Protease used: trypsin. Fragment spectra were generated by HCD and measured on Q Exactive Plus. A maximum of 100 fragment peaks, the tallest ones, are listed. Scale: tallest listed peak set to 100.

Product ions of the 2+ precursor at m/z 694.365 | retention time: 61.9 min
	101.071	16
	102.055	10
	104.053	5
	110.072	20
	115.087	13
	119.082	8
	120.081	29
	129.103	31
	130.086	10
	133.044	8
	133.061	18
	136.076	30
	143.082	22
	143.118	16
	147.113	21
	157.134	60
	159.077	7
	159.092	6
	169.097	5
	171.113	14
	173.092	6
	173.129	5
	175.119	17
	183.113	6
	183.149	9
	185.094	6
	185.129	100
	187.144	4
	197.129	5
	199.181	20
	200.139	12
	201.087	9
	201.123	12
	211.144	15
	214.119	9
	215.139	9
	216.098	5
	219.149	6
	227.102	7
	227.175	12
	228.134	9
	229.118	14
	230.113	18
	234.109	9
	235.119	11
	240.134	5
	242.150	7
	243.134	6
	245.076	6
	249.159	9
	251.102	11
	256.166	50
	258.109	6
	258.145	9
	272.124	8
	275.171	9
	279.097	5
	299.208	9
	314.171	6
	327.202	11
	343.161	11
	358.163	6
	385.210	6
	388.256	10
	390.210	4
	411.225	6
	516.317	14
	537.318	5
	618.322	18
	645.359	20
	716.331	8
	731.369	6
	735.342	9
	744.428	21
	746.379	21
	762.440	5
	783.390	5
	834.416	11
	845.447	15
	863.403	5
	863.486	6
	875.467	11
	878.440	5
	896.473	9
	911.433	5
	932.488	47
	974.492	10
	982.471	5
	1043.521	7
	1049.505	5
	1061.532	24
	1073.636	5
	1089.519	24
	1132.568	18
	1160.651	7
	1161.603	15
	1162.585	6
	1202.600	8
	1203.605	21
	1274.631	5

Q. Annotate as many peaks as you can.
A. 185.129 [b2+], 157.134 [a2+], 256.166 [b3+], 932.488 [y8+], 129.103 [y1-H2O+], 1061.532 [y9+], 744.428 [y6+], 1203.605 [y11+], 147.113 [y1+], 645.359 [y5+], 1132.568 [y10+], 101.071 [Q immonium], 516.317 [y4+], 875.467 [y7+], 343.161 [int. AAAE], 327.202 [b4+], 388.256 [y3+], 102.055 [E immonium], 130.086 [y1-NH3+], 214.119 [int. AAA], 299.208 [a4+], 275.171 [y2+], 258.145 [y2-NH3+], 272.124 [int. AAE], 1043.521 [y9-H2O+], 258.109 [int. AEG], 1274.631 [y12+], 982.471 [b10-H2O+], 104.053 [M immonium]

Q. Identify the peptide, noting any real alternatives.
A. LAAAEGMVEQLQK 0.99

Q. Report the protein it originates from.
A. Axoneme-associated protein GASP-180 (GL50803_0016745, A8BBT5, Giardia intestinalis), residues 530 to 542.

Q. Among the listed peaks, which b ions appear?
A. b2, b3 and b4.

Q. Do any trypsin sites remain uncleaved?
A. It has none.

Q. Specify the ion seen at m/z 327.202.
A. You are looking at b4+ at m/z 327.202, which corresponds to the first 4 residues (LAAA), charge 1+.